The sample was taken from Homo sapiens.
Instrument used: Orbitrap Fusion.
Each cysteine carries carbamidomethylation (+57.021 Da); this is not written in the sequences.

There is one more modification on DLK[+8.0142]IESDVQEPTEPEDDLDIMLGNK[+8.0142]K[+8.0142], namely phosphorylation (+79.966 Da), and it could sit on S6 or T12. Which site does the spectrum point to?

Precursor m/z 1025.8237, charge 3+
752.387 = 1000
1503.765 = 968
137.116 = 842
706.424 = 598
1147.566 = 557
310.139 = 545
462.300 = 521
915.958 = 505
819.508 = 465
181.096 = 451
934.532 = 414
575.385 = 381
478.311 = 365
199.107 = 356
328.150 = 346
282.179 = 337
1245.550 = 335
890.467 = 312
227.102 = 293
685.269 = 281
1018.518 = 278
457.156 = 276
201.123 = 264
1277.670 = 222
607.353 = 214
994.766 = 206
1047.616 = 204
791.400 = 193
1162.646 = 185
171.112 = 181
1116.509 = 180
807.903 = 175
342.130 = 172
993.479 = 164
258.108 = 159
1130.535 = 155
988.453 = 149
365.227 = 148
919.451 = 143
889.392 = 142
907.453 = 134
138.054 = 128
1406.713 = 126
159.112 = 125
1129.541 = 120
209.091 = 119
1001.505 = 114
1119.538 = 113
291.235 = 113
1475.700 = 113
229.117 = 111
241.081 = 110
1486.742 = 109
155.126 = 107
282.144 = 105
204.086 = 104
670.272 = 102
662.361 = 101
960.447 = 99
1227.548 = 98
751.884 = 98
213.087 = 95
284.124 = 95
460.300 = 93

The signal assigned to y16²⁺ at 915.958, b9 at 1116.509 and b10 at 1245.550 is compatible with S6 and not with T12. S6 bears the modification, and the peptide is DLK[+8.0142]IES[+79.9663]DVQEPTEPEDDLDIMLGNK[+8.0142]K[+8.0142].

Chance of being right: 0.99
Annotation:
155.13	y1
291.24	y2
462.30	y4
575.39	y5
706.42	y6
819.51	y7
934.53	y8
1047.62	y9
1162.65	y10
1277.67	y11
1406.71	y12
1503.77	y13
752.39	y13²⁺
915.96	y16²⁺
229.12	b2
365.23	b3
478.31	b4
607.35	b5
988.45	b8
1116.51	b9
1245.55	b10
137.12	y1-H2O
1486.74	y13-NH3
807.90	y14-H2O²⁺
907.45	y16-NH3²⁺
460.30	b4-H2O
791.40	b7-H3PO4
890.47	b8-H3PO4
1018.52	b9-H3PO4
1147.57	b10-H3PO4
201.12	a2
960.45	a8
171.11	LG internal
181.10	PT-H2O internal
199.11	PT internal
209.09	EP-H2O internal
227.10	EP internal
258.11	QE internal
310.14	EPT-H2O internal
328.15	EPT internal
342.13	PED internal
457.16	PEDD internal
685.27	PEDDLD internal